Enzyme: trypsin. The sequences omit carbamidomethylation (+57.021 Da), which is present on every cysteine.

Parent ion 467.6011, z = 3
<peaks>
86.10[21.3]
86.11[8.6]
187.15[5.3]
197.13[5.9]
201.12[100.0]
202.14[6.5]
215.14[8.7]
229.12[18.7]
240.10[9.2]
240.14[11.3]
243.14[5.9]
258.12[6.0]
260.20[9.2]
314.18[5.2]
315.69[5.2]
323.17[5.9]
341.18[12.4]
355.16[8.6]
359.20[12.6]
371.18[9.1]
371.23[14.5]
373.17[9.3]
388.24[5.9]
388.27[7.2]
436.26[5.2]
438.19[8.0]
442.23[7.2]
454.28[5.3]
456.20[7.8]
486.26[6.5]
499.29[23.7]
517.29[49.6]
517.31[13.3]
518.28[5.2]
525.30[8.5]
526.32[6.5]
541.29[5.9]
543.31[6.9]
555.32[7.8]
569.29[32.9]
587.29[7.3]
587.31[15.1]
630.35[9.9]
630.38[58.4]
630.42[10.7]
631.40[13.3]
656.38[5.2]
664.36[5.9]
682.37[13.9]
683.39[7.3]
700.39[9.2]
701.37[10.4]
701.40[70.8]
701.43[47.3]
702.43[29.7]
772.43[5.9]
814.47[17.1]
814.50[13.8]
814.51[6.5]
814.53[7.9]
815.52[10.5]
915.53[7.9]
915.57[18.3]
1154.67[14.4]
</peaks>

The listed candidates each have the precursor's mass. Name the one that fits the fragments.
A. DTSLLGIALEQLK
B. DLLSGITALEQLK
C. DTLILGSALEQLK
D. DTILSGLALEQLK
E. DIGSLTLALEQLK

(E)
Ion types: b and y; matched: 8 for A, 9 for B, 6 for C, 8 for D and 12 for E.

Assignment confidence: very high
Fragment assignments: 201.12: a2, 229.12: b2, 260.20: y2, 315.69: y5(2+), 355.16: b4-H2O, 371.23: y3-NH3, 373.17: b4, 486.26: b5, 499.29: y4-H2O, 517.29: y4, 569.29: b6-H2O, 587.31: b6, 630.38: y5, 682.37: b7-H2O, 700.39: b7, 701.43: y6, 814.51: y7, 915.53: y8, 1154.67: y11-H2O